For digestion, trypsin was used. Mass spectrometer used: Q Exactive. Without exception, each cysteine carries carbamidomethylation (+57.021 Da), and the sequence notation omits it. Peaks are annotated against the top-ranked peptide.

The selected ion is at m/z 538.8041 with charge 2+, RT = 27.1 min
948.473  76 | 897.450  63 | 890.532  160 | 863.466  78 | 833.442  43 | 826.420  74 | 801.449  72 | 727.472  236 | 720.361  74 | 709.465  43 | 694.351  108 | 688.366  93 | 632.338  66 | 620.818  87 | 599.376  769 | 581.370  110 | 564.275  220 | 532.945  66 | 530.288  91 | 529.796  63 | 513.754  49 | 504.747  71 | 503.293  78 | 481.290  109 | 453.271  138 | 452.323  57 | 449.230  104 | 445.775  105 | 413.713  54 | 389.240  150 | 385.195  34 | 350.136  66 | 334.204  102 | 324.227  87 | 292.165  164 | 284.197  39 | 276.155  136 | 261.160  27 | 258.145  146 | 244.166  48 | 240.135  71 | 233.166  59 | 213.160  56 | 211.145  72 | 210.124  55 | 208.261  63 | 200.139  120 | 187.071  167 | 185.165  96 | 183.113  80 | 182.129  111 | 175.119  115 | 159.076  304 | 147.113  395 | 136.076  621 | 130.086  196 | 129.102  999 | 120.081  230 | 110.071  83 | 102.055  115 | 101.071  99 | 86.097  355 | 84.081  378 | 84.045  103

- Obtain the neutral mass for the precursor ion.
  M = (m/z − 1.00728) × 2 = 1075.594 Da.

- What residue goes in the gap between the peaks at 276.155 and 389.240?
  Delta = 113.085; match: leucine or isoleucine (L/I) (residue mass 113.084).

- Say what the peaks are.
  y1	147.11
y2	276.16
y3	389.24
y5	599.38
y6	727.47
y7	890.53
y7++	445.78
y8++	481.29
b2	187.07
b3	350.14
b6	688.37
b7	801.45
y1-H2O	129.10
y1-NH3	130.09
y2-H2O	258.15
y5-H2O	581.37
y6-H2O	709.47
a2	159.08
precursor-H2O++	529.80
precursor-NH3++	530.29
int(PI)	211.15
int(YK)	292.17
int(PIL)	324.23
int(KPIL)	452.32
int(PILE)	453.27
E-H2O immonium	84.05
K-NH3 immonium	84.08
L/I immonium	86.10
E immonium	102.06
Y immonium	136.08

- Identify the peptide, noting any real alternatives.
  DAYKPILEK
ID confidence: 99%

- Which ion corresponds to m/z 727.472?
  The peak at m/z 727.472 is the ion y6, which here means the last 6 residues (KPILEK), charge 1+.

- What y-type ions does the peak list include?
  y1, y2, y3, y5, y6, y7 and y8.